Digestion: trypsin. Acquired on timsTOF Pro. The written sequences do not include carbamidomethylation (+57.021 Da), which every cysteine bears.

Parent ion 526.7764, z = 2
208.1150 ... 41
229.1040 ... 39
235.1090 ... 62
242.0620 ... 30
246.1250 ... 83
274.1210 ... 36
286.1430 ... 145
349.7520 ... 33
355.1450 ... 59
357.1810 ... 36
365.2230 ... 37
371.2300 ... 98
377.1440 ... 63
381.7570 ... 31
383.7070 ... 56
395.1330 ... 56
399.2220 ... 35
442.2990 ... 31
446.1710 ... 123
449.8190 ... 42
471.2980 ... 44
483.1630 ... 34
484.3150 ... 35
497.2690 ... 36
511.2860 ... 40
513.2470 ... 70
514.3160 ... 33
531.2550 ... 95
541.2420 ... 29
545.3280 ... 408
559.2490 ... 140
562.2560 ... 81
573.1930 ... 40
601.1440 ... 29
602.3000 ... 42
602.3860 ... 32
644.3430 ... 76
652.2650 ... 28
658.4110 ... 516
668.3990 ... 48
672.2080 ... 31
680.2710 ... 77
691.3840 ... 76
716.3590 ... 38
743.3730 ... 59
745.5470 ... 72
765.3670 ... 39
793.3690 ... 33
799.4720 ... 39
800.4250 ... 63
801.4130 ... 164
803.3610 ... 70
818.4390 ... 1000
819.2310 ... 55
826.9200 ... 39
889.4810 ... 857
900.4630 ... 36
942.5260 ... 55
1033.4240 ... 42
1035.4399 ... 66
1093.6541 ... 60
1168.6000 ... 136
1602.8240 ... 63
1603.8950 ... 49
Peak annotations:
y5: 545.33
y6: 658.41
y7: 818.44
y8: 889.48
b2: 235.11
b3: 395.13
b6: 680.27
b7: 793.37
y7-18: 800.43
y7-17: 801.41
int(CI-28): 246.13
int(CI): 274.12
int(IGDI): 399.22
int(CIGD): 446.17
Peptide candidates:
1. YACIGDIIK 0.99
PTMs: only the fixed ones
Theoretical neutral mass: 1051.5372 Da
Share of listed intensity explained: 57%
Bond coverage: 6 of 8
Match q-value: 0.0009